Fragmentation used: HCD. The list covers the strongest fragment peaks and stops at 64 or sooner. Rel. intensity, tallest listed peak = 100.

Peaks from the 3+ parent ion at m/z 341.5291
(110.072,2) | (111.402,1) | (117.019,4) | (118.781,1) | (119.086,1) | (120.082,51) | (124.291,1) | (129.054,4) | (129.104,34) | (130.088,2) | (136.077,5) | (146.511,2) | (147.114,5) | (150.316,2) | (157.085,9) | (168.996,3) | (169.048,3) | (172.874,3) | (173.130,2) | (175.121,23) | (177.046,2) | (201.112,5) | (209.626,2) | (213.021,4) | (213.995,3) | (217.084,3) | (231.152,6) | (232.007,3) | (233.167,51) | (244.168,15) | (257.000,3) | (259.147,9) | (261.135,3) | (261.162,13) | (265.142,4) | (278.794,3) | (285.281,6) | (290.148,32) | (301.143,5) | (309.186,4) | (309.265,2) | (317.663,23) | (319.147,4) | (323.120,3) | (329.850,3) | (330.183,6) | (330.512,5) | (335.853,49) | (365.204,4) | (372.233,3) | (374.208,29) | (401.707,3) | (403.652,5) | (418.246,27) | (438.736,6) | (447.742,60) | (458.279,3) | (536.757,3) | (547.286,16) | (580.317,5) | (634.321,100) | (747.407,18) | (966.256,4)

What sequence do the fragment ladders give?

The precursor at m/z 341.5291 with charge 3+ has a neutral mass of 1021.565 Da.

Here is the y series, read from the C-terminus and starting from water plus a proton (19.018):
y1 175.121: +156.103 = R
y2 290.148: +115.027 = D
y3 418.246: +128.098 = K
y4 547.286: +129.040 = E
y5 634.321: +87.035 = S
y6 747.407: +113.086 = L/I
The gap from the last y ion to the whole peptide (MH+) is 275.17, which corresponds to perhaps F + K (order unknown)

The steps fix {275.17}LSEKDR, where a mass stands for residues that they leave open. Any L could be I.

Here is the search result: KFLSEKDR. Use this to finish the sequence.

275.17 = KF (calculated 275.163)
Total: 1021.556 Da calculated, 1021.565 Da from the precursor.

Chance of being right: 0.99
Fragment assignments:
175.12: y1
290.15: y2
418.25: y3
209.63: y3 2+
547.29: y4
634.32: y5
317.66: y5 2+
747.41: y6
374.21: y6 2+
447.74: y7 2+
201.11: y3-NH3 2+
265.14: y4-H2O 2+
365.20: y6-H2O 2+
438.74: y7-H2O 2+
259.15: b2-NH3
372.23: b3-NH3
458.28: b4-H2O
335.85: parent-NH3 3+
217.08: int(SE)
233.17: int(FL-CO)
261.16: int(FL)
120.08: imm. F